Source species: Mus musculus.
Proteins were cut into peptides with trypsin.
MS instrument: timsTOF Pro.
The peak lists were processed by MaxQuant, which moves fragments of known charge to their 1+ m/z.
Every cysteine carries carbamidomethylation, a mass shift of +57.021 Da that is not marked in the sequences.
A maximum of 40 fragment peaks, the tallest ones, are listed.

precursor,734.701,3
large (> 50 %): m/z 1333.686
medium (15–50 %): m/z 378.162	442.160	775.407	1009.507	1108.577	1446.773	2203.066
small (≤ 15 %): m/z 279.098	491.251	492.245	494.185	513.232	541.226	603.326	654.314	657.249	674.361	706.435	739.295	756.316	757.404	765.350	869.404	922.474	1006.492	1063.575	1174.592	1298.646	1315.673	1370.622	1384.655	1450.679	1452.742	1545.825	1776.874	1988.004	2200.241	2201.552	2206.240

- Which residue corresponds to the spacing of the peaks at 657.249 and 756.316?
  The distance between the peaks is 99.067, which fits the residue mass of valine (V), 99.068.

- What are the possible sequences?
  SQYDYVLPQVSFTAVGYHK
Posterior probability: 0.99
Could also be: none found

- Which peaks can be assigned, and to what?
  279.098: YD internal
378.162: DYV internal
442.160: YDY internal
491.251: DYVL internal
494.185: b(4)+
541.226: YDYV internal
603.326: y(5)+
657.249: b(5)+
674.361: y(6)+
739.295: b(6)-NH3+
756.316: b(6)+
757.404: y(7)-H2O+
775.407: y(7)+
869.404: b(7)+
922.474: y(8)+
1009.507: y(9)+
1108.577: y(10)+
1315.673: y(12)-H2O+
1333.686: y(12)+
1446.773: y(13)+
1545.825: y(14)+

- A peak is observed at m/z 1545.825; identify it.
  m/z: 1545.825 | Ion: y(14)+ | Description: the last 14 residues (VLPQVSFTAVGYHK), charge 1+